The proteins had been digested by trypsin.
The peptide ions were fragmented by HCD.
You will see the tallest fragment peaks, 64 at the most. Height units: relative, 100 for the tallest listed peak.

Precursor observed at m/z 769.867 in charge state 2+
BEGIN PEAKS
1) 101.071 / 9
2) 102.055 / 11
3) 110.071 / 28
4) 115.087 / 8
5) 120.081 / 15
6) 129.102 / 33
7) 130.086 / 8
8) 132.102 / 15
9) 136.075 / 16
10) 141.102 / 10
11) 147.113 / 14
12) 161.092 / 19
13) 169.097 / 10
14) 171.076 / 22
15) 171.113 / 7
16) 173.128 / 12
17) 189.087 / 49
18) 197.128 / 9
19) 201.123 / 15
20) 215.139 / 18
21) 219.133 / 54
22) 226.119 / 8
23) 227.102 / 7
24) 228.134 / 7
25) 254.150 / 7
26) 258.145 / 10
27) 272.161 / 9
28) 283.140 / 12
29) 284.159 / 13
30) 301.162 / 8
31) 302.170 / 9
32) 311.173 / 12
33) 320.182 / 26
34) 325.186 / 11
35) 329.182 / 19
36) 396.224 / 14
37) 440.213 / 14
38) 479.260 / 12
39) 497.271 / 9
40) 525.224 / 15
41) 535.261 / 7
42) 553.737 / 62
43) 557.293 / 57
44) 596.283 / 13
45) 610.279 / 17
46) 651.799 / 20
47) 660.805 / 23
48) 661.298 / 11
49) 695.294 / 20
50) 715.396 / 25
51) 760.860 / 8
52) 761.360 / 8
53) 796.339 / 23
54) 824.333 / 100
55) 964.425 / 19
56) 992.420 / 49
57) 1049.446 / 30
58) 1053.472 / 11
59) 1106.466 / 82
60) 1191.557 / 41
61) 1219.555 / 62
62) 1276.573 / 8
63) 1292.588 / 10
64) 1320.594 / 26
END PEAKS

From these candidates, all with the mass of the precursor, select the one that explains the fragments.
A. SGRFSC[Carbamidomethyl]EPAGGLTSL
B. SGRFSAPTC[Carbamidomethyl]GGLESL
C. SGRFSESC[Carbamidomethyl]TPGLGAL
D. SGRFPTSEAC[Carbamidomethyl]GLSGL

A, peptide SGRFSC[Carbamidomethyl]EPAGGLTSL. In terms of matched b and y ions, the counts are 17 for A, 9 for B, 3 for C and 2 for D.

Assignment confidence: high
What each peak is:
y1 132.10
y2 219.13
y3 320.18
y8 715.40
b3 301.16
b5 535.26
b6 695.29
b7 824.33
b9 992.42
b10 1049.45
b10^2 525.22
b11 1106.47
b11^2 553.74
b12 1219.56
b12^2 610.28
b13 1320.59
b13^2 660.81
y2-H2O 201.12
y3-H2O 302.17
b13-H2O^2 651.80
a7 796.34
a9 964.43
a12 1191.56
p-H2O^2 760.86
p-NH3^2 761.36
internal-PA-CO 141.10
internal-TS-CO 161.09
internal-PA 169.10
internal-TS-H2O 171.08
internal-GL 171.11
internal-TS 189.09
internal-LT-H2O 197.13
internal-LT 215.14
internal-PAG 226.12
internal-EP 227.10
internal-GGL 228.13
internal-GLT-H2O 254.15
internal-GLT 272.16
internal-PAGG 283.14
internal-GGLT 329.18
internal-PAGGL 396.22
internal-PAGGLT 497.27
imm(E) 102.06
imm(F) 120.08